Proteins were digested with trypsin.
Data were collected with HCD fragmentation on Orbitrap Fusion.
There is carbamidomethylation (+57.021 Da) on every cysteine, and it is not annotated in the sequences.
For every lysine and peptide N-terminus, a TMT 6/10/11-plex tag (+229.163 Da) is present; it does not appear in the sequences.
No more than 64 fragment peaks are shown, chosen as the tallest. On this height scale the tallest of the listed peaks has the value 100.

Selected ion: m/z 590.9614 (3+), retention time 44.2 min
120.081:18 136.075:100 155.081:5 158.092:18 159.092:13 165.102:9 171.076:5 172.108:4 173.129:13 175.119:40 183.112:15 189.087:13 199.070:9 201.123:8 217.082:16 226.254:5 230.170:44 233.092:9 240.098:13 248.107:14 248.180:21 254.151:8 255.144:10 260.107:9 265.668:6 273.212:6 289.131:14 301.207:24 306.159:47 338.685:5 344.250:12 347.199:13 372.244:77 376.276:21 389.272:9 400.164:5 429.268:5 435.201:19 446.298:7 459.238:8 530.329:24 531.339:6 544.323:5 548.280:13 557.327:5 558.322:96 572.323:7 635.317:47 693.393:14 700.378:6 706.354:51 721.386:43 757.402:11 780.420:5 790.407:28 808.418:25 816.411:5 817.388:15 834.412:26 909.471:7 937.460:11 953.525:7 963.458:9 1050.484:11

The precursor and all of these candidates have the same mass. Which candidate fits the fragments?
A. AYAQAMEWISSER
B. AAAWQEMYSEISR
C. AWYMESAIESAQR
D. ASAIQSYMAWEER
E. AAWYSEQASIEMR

The answer is AAWYSEQASIEMR, option E.

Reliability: almost certain
Peak assignments: 136.08 is Y immonium, 158.09 is y1-NH3, 159.09 is W immonium, 173.13 is int(SI-CO), 175.12 is y1, 183.11 is int(SI-H2O), 189.09 is int(SE-CO), 199.07 is int(SE-H2O), 201.12 is int(SI), 217.08 is int(SE), 230.17 is cleaved tag, 273.21 is a1, 289.13 is y2-NH3, 301.21 is b1, 306.16 is y2, 344.25 is a2, 372.24 is b2, 435.20 is y3, 530.33 is a3, 548.28 is y4, 558.32 is b3, 635.32 is y5, 693.39 is a4, 706.35 is y6, 721.39 is b4, 780.42 is a5, 790.41 is b5-H2O, 808.42 is b5, 817.39 is y7-NH3, 834.41 is y7, 909.47 is a6, 937.46 is b6, 963.46 is y8, 1050.48 is y9